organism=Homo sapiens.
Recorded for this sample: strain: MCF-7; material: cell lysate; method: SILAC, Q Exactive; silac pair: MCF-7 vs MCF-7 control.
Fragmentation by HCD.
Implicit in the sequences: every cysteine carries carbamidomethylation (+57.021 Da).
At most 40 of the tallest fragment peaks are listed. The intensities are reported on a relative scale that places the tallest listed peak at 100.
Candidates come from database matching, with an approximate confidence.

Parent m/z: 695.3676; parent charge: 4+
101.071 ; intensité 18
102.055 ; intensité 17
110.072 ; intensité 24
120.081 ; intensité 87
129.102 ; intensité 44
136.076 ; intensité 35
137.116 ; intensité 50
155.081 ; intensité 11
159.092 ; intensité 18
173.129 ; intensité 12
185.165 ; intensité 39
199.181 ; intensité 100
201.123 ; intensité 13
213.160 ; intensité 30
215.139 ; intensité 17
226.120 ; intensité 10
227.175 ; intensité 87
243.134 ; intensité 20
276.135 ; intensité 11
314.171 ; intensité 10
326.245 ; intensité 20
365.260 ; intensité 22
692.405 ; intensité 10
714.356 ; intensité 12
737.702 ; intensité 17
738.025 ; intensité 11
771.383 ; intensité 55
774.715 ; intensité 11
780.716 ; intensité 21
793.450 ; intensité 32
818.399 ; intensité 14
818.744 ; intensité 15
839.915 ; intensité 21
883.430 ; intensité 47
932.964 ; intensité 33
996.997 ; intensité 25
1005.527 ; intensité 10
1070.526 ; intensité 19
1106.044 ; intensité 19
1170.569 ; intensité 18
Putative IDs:
1. LLVLEAFQVSHPCRQ(deam)PDTPTELRA | 0.90
Modifications: deamidation on Q15
Formula: C122H196N34O38S
Calculated monoisotopic mass: 2777.4170 Da
Precursor mass error: +8.7 ppm
Protein: Maleylacetoacetate isomerase (GSTZ1, O43708)
Residues: 193-216
Neutral mass: 2777.441 Da
Order not shown by the fragments: P12-A24
Labelled peaks:
101.071,Imm-Q
102.055,Imm-E
110.072,Imm-H
120.081,Imm-F
199.181,a2
227.175,b2
326.245,b3
737.702,y19 3+
771.383,y13 2+
780.716,y20 3+
818.399,y21 3+
839.915,y14 2+
883.430,y15 2+
932.964,y16 2+
996.997,y17 2+
1070.526,y18 2+
1106.044,y19 2+
1170.569,y20 2+